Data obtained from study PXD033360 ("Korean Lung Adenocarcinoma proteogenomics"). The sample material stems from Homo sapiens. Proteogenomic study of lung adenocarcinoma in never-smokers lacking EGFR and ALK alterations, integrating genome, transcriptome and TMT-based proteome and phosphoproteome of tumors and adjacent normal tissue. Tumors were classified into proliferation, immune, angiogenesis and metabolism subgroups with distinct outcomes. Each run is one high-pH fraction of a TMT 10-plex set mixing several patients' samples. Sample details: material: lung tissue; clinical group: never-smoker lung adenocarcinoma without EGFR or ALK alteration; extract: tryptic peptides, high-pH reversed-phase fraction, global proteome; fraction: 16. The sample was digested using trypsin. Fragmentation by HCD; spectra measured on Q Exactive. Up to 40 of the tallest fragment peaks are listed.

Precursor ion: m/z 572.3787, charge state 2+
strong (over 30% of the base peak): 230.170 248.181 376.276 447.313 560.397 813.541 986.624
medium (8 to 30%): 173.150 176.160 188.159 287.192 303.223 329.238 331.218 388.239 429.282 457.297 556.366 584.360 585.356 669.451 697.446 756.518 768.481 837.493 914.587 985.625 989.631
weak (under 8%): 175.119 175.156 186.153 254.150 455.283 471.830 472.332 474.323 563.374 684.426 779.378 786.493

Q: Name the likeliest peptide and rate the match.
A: (+229.16)-TGPVLAK(+229.16)
Estimated probability: 0.99

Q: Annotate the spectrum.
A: cleaved tag = 230.17, internal GPV = 254.15, a1 = 303.22, b1 = 331.22, y1 = 376.28, b2 = 388.24, y2 = 447.31, a3 = 457.30, a4 = 556.37, y3 = 560.40, precursor-H2O++ = 563.37, b4 = 584.36, a5 = 669.45, b5 = 697.45, y5 = 756.52, b6 = 768.48, y6 = 813.54

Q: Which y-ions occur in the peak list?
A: y1, y2, y3, y5 and y6.

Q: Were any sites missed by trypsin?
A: Zero missed sites.